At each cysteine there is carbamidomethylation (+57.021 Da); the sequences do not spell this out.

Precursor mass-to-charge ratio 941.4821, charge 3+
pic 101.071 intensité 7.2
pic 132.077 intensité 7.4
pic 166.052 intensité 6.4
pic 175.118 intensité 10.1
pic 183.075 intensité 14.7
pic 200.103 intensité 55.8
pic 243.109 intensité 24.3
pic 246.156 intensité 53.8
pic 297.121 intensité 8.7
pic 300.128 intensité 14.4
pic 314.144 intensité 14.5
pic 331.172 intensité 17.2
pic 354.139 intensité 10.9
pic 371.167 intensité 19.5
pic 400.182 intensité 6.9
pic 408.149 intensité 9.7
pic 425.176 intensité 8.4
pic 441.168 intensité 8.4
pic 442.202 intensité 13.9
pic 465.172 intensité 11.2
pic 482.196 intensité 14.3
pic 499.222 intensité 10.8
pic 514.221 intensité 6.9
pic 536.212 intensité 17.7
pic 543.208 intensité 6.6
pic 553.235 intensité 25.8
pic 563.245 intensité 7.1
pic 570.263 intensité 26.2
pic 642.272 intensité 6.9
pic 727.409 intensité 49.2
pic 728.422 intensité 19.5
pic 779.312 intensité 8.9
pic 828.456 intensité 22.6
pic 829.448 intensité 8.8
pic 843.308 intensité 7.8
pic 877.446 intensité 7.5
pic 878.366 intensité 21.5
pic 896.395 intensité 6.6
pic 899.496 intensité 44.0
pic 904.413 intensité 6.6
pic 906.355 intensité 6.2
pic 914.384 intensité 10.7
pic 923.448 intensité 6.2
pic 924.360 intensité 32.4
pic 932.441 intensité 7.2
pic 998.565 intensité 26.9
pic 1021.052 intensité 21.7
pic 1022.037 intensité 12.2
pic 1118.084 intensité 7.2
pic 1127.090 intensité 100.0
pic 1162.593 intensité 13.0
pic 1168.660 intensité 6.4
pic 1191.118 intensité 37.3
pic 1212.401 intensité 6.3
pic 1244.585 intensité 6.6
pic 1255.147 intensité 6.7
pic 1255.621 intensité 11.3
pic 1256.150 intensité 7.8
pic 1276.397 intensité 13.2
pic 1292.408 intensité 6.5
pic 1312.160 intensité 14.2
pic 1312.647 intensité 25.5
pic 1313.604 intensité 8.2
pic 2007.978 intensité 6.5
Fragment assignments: 101.071 (immonium Q), 175.118 (y1), 183.075 (b2-17), 200.103 (b2), 243.109 (int QN), 246.156 (y2), 297.121 (b3-17), 300.128 (int NQG), 314.144 (b3), 371.167 (int QNQ), 425.176 (b4-17), 442.202 (b4), 482.196 (b5-17), 499.222 (b5), 553.235 (b6-17), 570.263 (b6), 727.409 (y7), 828.456 (y8), 899.496 (y9), 904.413 (b18-17(2+)), 998.565 (y10), 1021.052 (y20(2+)), 1118.084 (y22-18(2+)), 1127.090 (y22(2+)), 1162.593 (y23(2+)), 1168.660 (y12), 1191.118 (y24(2+)), 1255.147 (y25(2+)), 1312.160 (y26(2+))
Matches:
1. AQNQGAPDGAVIRDCTGLVATPGLVDAR (prob. 90%)
Modifications: only the fixed ones; Chemical formula: C117H196N38O41S; Mass error: +3.7 ppm; Bonds covered: 13 of 27; Observed mass: 2821.424 Da; Residues whose order the peaks leave open: A1-Q2, P7-D8, G9-T16, G17-L18, P22-D26

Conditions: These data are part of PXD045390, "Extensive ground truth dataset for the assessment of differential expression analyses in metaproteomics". Protease for the digest: trypsin. Data were collected with HCD fragmentation on Orbitrap Exploris 480.